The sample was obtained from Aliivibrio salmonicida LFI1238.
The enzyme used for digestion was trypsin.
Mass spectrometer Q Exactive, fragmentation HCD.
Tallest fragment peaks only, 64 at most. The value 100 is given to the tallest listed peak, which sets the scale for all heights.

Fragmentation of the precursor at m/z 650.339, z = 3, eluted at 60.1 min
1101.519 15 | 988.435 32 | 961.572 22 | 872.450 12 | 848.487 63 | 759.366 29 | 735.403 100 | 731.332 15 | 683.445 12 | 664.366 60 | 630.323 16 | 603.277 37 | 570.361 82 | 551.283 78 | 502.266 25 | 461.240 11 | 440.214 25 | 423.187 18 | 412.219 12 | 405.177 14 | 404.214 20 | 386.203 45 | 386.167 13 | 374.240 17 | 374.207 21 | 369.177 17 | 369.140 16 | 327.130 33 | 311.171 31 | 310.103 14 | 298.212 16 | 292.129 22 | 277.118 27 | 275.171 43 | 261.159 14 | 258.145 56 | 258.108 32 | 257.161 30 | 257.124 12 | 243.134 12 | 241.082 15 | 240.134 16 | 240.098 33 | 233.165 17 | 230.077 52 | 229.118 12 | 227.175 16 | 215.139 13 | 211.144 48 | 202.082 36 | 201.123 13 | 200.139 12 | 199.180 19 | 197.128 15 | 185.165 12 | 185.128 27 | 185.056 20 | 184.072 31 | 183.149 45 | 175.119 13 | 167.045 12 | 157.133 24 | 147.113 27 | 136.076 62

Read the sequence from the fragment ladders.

The precursor m/z of 650.339 at charge 3+ translates to a neutral mass of 1947.995 Da.

y ladder from the C-terminus, baseline water + proton = 19.018:
y1 147.113: +128.095 = K
y2 275.171: +128.058 = Q
y3 404.214: +129.043 = E
y4 551.283: +147.069 = F
y5 664.366: +113.083 = L/I
y6 735.403: +71.037 = A
y7 848.487: +113.084 = L/I
y8 961.572: +113.085 = L/I
MH+ - last y ion: 987.43 = a stretch that the mass alone does not identify

In the b series, reading runs from the N-terminus and begins at a proton (1.007):
b2 230.077: +229.070 = a gap that fits D + N (order open)
b3 327.130: +97.053 = P
b4 440.214: +113.084 = L/I
b5 603.277: +163.063 = Y
b6 731.332: +128.055 = Q
b8 988.435: +257.103 = a gap that fits A + W, or C(+57.02) + P, or E + Q (order open)
b9 1101.519: +113.084 = L/I

Partial sequence: [229.070]PLYQ[257.103]LLALFEQK. L stands for leucine or isoleucine, which have the same mass.

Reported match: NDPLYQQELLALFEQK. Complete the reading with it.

ND weighs 229.070, for the gap of 229.070.
QE weighs 257.101, for the gap of 257.103.
Calculated mass 1947.994 Da; observed 1947.995 Da.

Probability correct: 0.99
Labelled peaks: 136.076: imm Y, 147.113: y1, 157.133: internal LA-CO, 183.149: internal PL-CO, 185.128: internal LA, 199.180: internal LL-CO, 202.082: a2, 211.144: internal PL, 215.139: internal EL-CO, 227.175: internal LL, 230.077: b2, 233.165: internal LF-CO, 240.098: internal QE-H2O, 243.134: internal EL, 257.124: internal QQ, 257.161: y2-H2O, 258.108: internal QE, 258.145: y2-NH3, 261.159: internal LF, 275.171: y2, 277.118: internal FE, 292.129: internal YQ, 298.212: internal LLA, 310.103: b3-NH3, 327.130: b3, 374.207: internal PLY, 386.167: internal QQE, 386.203: y3-H2O, 404.214: y3, 405.177: internal FEQ, 412.219: a4, 423.187: b4-NH3, 440.214: b4, 461.240: internal ALFE, 502.266: internal PLYQ, 551.283: y4, 603.277: b5, 630.323: internal PLYQQ, 664.366: y5, 731.332: b6, 735.403: y6, 759.366: internal PLYQQE, 848.487: y7, 961.572: y8, 988.435: b8, 1101.519: b9